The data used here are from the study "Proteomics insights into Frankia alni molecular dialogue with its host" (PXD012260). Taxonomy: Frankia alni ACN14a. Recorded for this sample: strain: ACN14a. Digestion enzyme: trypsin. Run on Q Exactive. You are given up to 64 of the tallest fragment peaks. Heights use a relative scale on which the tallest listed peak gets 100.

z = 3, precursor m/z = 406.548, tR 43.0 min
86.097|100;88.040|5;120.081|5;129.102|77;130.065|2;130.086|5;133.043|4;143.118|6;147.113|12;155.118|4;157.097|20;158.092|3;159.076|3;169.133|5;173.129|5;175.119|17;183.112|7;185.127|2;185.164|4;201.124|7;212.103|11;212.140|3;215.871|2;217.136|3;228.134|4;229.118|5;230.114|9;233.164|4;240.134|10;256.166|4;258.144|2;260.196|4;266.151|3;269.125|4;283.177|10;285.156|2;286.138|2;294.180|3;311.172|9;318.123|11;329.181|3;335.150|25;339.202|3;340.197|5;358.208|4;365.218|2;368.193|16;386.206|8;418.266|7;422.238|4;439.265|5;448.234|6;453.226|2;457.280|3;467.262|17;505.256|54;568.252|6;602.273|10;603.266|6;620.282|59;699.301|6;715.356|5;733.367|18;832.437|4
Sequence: GVAGTVIDGLC(cam)R 0.99
PTMs: carbamidomethylation on C11
Elemental formula: C50H88N16O17S
Theoretical neutral mass: 1216.6234 Da
Cleavages seen: 10 of 11
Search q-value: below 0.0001
Neutral mass: 1216.622 Da
Order not shown by the fragments: G1-V2
Peak identities:
L/I immonium: 86.097
a2: 129.102
y5: 620.282
y4: 505.256
y2: 335.150
b2: 157.097
y6: 733.367
y1: 175.119
b6-H2O: 467.262
b5-H2O: 368.193
internal AGT-H2O: 212.103
y2-NH3: 318.123
internal GTV-H2O: 240.134
y5-H2O: 602.273
internal AGT: 230.114
b5: 386.206
internal TV: 201.124
internal TV-H2O: 183.112
y3: 448.234
internal TV-CO: 173.129
y6-H2O: 715.356
internal ID: 229.118
D immonium: 88.040
y7: 832.437
b3: 228.134
C(cam) immonium: 133.043
a5: 358.208
y1-NH3: 158.092
internal VAGT: 329.181
internal GT: 159.076
b4: 285.156
internal IDG: 286.138
internal GTV: 258.144